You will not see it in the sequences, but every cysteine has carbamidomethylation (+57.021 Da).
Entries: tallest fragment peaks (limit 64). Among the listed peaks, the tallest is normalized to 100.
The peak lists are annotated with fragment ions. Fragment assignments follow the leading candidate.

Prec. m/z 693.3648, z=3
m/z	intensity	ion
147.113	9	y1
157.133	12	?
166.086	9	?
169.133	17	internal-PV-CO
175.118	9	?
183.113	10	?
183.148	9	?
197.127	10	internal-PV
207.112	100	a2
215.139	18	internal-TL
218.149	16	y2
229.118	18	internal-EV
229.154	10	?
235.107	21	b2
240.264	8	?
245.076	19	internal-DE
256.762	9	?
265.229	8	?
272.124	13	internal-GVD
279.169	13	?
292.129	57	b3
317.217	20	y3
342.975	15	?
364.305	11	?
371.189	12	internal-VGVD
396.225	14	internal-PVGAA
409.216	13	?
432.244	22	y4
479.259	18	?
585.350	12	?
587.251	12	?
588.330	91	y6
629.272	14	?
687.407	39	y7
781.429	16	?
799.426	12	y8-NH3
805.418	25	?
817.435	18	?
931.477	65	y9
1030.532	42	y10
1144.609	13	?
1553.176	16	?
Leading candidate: SFGFPVGAATLVDEVGVDVAK
Probability: 99%
Runners-up: none in contention
Modified residues: none
Species: Homo sapiens
Measured neutral mass: 2077.073 Da

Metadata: This one is from Homo sapiens. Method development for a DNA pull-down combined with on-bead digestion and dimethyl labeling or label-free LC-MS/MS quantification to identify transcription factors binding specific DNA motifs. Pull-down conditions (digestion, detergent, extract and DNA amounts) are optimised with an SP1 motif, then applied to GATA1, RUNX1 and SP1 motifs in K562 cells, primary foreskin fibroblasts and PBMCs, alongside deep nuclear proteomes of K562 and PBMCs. Recorded for this sample: strain: K562; treatment: none (nuclear proteome); extract: nuclear extract, FASP digest; method: label-free, SAX fractionation; fraction: SAX pH 3. The experiment used HCD for fragmentation.